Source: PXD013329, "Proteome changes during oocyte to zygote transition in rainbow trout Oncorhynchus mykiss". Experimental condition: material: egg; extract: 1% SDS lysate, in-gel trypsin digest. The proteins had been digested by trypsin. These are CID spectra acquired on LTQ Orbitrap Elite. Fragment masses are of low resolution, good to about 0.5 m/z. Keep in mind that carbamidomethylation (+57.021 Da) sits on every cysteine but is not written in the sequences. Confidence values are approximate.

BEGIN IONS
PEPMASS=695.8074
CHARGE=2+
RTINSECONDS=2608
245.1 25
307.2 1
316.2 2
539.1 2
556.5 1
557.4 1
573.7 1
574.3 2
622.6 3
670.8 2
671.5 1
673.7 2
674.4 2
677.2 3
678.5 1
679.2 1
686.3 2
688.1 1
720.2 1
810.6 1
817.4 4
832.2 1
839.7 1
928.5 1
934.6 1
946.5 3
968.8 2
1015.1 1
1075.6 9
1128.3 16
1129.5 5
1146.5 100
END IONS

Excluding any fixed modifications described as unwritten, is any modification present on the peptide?
No reportable modification.

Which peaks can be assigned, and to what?
245.1 y2 | 316.2 y3 | 574.3 y5 | 817.4 b7 | 1075.6 b9 | 1146.5 b10

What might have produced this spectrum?
VITMNEEEEAPE
ID confidence: almost certain

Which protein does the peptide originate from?
Vitellogenin (vtg1, Q92093), residues 1060 to 1071 (not unique: other genes encoding it, 42).